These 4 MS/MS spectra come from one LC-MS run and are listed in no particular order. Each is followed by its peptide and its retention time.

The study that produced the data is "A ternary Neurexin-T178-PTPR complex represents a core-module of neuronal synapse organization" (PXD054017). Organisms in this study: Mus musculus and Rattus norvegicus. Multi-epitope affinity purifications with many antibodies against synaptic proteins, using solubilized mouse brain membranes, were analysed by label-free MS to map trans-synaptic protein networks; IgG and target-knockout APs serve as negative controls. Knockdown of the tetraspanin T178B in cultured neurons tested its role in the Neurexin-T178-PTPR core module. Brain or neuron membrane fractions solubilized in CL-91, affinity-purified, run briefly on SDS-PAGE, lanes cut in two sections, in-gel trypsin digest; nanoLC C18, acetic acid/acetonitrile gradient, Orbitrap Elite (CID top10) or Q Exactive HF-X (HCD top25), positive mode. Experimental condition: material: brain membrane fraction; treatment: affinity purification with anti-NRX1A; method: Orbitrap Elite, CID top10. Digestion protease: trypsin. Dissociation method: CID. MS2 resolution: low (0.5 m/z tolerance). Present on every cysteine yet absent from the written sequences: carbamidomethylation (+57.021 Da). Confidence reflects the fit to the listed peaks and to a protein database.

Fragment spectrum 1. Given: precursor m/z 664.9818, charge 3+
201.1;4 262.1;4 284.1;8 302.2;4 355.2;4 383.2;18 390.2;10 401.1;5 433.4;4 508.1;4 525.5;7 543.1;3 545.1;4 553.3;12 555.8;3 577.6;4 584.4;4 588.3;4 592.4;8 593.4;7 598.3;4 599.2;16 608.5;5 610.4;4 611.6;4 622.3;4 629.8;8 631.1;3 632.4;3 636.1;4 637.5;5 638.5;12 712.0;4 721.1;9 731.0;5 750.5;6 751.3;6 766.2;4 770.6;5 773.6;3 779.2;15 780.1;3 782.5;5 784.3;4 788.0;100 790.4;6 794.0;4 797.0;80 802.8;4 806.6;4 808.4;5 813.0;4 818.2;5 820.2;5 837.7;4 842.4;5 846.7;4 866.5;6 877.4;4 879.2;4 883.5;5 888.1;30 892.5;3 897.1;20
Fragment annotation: y2 = 262.1, b3 = 302.2, b4-H2O = 383.2, y4 = 390.2, y5 = 553.3, b13++ = 721.1, y7 = 782.5, y14-H2O++ = 788.0, y14++ = 797.0, b7 = 808.4, y8 = 883.5, y16-H2O++ = 888.1, y16++ = 897.1
Peptide: TVTVPM(+15.99)YSSQTQTYGASR
How sure: 0.99
RT (min): 41.8

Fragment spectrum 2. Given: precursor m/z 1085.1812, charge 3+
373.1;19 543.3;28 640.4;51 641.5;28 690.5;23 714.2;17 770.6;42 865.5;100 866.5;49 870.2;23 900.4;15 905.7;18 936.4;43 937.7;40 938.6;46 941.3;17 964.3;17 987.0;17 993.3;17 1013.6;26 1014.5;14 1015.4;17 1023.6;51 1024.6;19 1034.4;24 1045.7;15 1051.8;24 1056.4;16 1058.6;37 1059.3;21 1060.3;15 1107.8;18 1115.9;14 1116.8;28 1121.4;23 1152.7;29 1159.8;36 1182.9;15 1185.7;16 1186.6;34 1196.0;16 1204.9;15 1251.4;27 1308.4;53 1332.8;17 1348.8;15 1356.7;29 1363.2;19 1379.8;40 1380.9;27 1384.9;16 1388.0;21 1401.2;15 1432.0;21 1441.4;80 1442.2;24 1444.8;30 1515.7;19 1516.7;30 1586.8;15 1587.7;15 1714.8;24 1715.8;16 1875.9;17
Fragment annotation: b6 or y5 = 543.3, y6 = 640.4, y6 M+1 = 641.5, y14++ = 690.5, y15++ = 770.6, y8 = 865.5, y8 M+1 = 866.5, y17++ = 870.2, b9 = 900.4, y18++ = 905.7, y19++ = 941.3, b10 = 1013.6, b10 M+1 = 1014.5, y10 = 1023.6, y10 M+1 = 1024.6, y23++ = 1121.4, b24++ = 1159.8, y25++ = 1251.4, y14 = 1379.8, y14 M+1 = 1380.9, b29++ = 1384.9, b30++ = 1441.4, b15 = 1444.8, b16 = 1515.7, b17 = 1586.8, b17 M+1 = 1587.7, b18 = 1714.8, b18 M+1 = 1715.8
Peptide: AMGDPAPIFLSDGTAAAQCPMGASAPQPGLPEK
How sure: 0.99
RT (min): 68.3

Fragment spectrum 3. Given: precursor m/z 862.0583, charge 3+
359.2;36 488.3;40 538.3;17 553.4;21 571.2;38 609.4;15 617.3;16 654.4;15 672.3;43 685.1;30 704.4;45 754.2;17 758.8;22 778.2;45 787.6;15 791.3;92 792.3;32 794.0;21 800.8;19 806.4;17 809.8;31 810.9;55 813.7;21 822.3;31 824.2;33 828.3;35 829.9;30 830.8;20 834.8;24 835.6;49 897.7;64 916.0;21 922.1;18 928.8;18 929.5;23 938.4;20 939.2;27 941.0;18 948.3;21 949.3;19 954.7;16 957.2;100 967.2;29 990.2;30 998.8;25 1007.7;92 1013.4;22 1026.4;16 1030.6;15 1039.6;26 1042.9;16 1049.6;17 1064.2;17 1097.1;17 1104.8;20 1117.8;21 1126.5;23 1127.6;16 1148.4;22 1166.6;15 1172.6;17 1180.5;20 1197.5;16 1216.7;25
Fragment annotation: y3 = 359.2, y4 = 488.3, b6 = 571.2, y5 = 617.3, b7 = 672.3, y12++ = 685.1, y6 = 704.4, y14++ = 778.2, y7 = 791.3, y7 M+1 = 792.3, b17++ = 824.2, y15++ = 828.3, b18++ = 897.7, b10 = 929.5, y8 = 938.4, b19++ = 941.0, y18++ = 957.2, y19++ = 1007.7, b11 = 1030.6, y20++ = 1064.2, y10 = 1166.6, b13 = 1216.7
Peptide: SSDPALTGLSTSVSDNNFSSEEPSR
How sure: 0.99
RT (min): 55.1

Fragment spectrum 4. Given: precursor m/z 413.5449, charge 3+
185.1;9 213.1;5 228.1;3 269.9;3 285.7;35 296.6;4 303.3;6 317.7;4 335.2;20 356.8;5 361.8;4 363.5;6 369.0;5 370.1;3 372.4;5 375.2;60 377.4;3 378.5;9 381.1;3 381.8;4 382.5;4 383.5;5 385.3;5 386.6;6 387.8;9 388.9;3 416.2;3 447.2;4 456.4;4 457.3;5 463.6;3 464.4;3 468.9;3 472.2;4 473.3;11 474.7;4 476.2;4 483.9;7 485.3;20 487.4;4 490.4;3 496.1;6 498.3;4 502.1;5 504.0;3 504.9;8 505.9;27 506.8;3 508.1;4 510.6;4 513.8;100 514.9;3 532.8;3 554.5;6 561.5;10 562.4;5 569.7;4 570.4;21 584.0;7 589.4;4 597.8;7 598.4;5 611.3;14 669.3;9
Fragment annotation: a2 = 185.1, b2 = 213.1, y5++ = 285.7, y2 = 303.3, b7++ = 335.2, y7++ = 378.5, y3 = 416.2, y4 = 473.3, y9++ = 485.3, y10-H2O++ = 504.9, y10++ = 513.8, y5 = 570.4, b7 = 669.3
Peptide: DPGGRGEPGLQR
How sure: 0.99
RT (min): 22.0